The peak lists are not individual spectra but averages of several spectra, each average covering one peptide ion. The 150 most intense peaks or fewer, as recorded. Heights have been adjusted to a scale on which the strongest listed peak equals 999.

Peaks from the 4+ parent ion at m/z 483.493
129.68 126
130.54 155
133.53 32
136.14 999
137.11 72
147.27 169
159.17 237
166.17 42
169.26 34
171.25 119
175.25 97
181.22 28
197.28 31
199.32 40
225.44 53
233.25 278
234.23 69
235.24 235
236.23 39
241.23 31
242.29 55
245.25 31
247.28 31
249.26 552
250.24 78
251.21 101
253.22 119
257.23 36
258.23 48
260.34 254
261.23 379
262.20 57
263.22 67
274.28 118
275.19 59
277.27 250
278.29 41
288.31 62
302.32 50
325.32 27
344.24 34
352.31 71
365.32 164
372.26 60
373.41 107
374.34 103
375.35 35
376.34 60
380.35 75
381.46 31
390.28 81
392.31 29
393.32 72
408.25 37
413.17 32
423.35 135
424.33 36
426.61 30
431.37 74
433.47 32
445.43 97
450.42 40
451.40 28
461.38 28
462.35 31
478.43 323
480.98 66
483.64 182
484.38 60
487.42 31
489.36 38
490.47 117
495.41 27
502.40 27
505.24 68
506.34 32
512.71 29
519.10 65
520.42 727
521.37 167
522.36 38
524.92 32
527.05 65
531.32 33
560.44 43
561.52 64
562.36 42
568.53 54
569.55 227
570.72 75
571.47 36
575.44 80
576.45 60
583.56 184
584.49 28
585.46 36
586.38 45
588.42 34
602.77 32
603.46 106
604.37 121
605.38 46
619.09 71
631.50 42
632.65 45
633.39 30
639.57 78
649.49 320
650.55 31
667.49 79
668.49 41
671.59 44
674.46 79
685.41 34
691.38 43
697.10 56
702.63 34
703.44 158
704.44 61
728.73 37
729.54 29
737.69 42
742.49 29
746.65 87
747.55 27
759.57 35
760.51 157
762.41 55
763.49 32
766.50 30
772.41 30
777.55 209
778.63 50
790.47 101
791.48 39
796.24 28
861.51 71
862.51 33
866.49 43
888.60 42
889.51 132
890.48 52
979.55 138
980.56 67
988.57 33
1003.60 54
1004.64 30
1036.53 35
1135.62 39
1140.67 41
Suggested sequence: LYVVDHHDWVM[+15.9949]PYLK, confident
Modified residues: oxidation on M11
Calculated monoisotopic mass: 1929.9447 Da
Intensity explained: 34%
Marked peaks: y1 = 147.27; y2 = 260.34; y3 = 423.35; y4 = 520.42; y5 = 667.49; y6 = 766.50; b2 = 277.27; b3 = 376.34; b8 = 979.55; b8++ = 490.47; b9++ = 583.56; y5-H2O = 649.49; a2 = 249.26; Imm-Y = 136.14; Imm-W = 159.17; y3 isotope = 424.33; y4 isotope = 521.37; y5-H2O isotope = 650.55; y5 isotope = 668.49; b8 isotope = 980.56

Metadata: The sample is from Zea mays. Fragmentation mode: HCD. Fragment m/z values are accurate only to about 0.5.